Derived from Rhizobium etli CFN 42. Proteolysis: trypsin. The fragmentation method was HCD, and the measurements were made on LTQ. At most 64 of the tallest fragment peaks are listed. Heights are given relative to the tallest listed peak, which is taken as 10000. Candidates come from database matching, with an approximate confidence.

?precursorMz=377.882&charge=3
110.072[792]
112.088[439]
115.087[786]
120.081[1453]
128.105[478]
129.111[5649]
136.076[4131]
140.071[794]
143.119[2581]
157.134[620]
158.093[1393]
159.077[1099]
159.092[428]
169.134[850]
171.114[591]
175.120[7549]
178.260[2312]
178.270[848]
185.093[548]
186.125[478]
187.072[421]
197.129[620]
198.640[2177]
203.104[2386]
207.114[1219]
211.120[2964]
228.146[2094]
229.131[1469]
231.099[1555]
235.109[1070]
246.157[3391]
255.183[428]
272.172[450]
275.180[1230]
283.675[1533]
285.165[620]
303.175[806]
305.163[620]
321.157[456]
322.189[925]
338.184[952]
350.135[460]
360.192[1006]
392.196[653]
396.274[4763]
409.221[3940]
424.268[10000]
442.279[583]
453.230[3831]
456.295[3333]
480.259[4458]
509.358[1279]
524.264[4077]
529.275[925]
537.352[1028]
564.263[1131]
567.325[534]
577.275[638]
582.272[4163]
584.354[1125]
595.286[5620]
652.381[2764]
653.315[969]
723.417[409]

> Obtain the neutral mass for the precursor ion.
The neutral mass is 1130.624 Da, from (m/z − 1.00728) × 3.

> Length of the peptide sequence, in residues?
It has 10 residues.

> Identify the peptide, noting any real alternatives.
ARPVIDAYAR
Probability correct: 99%

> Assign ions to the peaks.
112.088 (imm R-NH3), 136.076 (imm Y), 158.093 (y1-NH3), 159.077 (DA-CO internal), 169.134 (PV-CO internal), 175.120 (y1), 187.072 (DA internal), 197.129 (PV internal), 207.114 (AY-CO internal), 211.120 (b2-NH3), 228.146 (b2), 229.131 (y2-NH3), 235.109 (AY internal), 246.157 (y2), 350.135 (DAY internal), 392.196 (y3-NH3), 396.274 (a4), 409.221 (y3), 424.268 (b4), 480.259 (y4), 509.358 (a5), 537.352 (b5), 577.275 (y5-H2O), 595.286 (y5), 652.381 (b6), 723.417 (b7)